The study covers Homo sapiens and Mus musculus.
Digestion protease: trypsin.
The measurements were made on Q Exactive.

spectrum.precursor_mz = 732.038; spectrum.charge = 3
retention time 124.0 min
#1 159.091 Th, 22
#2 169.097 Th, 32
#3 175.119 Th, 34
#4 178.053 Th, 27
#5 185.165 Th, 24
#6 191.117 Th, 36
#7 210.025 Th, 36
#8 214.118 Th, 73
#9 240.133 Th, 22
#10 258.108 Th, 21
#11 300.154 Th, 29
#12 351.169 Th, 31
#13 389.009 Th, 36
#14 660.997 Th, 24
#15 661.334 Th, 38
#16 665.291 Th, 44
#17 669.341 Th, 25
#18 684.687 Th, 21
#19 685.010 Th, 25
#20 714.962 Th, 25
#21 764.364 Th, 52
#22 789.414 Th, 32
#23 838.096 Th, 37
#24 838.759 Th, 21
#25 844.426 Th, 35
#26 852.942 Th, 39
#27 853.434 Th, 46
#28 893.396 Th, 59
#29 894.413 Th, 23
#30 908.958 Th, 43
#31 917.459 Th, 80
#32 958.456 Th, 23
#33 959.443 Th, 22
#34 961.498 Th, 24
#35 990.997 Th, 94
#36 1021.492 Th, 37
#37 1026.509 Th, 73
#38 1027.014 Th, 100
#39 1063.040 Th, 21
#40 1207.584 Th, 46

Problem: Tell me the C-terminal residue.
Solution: K (lysine).

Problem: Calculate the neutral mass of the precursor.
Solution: M = (m/z − 1.00728) × 3 = 2193.092 Da.

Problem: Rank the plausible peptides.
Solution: AAAFEQLQKWKEVAQDCTK
Est. probability: 99%
Also possible: none in contention

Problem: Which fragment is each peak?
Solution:
| m/z | ion |
|---|---|
| 351.169 | y3 |
| 665.291 | y6 |
| 764.364 | y7 |
| 893.396 | y8 |
| 1021.492 | y9 |
| 1207.584 | y10 |
| 852.942 | y14^2+ |
| 917.459 | y15^2+ |
| 990.997 | y16^2+ |
| 660.997 | y16^3+ |
| 1026.509 | y17^2+ |
| 214.118 | b3 |
| 844.426 | y14-NH3^2+ |
| 908.958 | y15-NH3^2+ |
| 258.108 | int EQ |
| 300.154 | int EVA |
| 159.091 | W immonium |
| 661.334 | y16^3+ isotope |
| 1027.014 | y17^2+ isotope |